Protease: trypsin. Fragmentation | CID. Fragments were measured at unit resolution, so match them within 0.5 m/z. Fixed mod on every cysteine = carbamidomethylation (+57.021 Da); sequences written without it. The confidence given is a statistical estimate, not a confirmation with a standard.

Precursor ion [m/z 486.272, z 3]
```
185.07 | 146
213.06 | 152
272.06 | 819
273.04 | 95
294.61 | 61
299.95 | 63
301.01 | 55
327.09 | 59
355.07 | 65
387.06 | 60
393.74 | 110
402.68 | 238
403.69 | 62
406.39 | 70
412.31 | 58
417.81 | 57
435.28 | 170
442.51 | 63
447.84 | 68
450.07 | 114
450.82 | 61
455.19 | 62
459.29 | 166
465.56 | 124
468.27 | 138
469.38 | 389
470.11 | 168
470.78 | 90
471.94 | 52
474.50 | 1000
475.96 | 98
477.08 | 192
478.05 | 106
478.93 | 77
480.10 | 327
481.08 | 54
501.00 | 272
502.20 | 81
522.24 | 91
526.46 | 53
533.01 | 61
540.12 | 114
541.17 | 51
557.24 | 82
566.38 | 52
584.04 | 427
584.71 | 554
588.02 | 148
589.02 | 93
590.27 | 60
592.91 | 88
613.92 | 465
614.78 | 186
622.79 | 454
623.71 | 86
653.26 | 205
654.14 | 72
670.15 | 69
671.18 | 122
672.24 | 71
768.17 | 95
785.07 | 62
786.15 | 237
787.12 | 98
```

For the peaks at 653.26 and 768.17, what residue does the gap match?
A difference of 114.91 is observed; it matches aspartate (D), residue mass 115.03.

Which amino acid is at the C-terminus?
It is arginine (R).

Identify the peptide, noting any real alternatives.
VLITILDTSNDPR
Probability: 0.99

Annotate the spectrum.
272.06 [y2], 387.06 [y3], 501.00 [y4], 588.02 [y5], 402.68 [y7++], 459.29 [y8++], 566.38 [y10++], 622.79 [y11++], 213.06 [b2], 540.12 [b5], 653.26 [b6], 327.09 [b6++], 768.17 [b7], 435.28 [b8++], 522.24 [b5-H2O], 584.04 [b11-H2O++], 185.07 [a2], 480.10 [precursor-H2O+++], 502.20 [y4 isotope], 541.17 [b5 isotope], 654.14 [b6 isotope]

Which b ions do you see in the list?
b2, b5, b6, b7 and b8.